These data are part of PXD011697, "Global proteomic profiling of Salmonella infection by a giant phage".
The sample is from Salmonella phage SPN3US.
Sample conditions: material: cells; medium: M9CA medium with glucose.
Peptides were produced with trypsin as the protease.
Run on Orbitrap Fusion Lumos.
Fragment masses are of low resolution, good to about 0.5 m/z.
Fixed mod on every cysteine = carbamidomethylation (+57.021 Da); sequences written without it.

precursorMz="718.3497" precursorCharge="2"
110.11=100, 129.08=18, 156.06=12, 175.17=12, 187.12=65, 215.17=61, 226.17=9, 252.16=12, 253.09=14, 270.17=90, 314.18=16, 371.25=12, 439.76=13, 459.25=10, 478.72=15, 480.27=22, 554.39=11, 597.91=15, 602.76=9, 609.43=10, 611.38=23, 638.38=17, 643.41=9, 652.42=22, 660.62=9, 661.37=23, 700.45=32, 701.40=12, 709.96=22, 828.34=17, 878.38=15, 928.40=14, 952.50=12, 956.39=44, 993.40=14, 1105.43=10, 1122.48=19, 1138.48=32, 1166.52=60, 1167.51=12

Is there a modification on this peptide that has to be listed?
No.

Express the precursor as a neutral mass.
1434.685 Da = 2 × (m/z − 1.00728).

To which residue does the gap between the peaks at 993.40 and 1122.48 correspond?
Observed 129.08, residue mass 129.04, matched to glutamate (E).

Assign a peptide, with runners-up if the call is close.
{"DVVEDNRQPLHN": "99%"}

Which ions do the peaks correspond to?
110.11	imm. H
187.12	a2
215.17	b2
252.16	y2-H2O
253.09	y2-NH3
270.17	y2
314.18	b3
439.76	y7(2+)
478.72	b8(2+)
480.27	y4
611.38	y10(2+)
828.34	b7
878.38	y7
928.40	a8
956.39	b8
993.40	y8
1105.43	y9-NH3
1122.48	y9
1166.52	b10
1167.51	b10 13C

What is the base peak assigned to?
The m/z 110.11 peak is imm. H, meaning the immonium ion of histidine.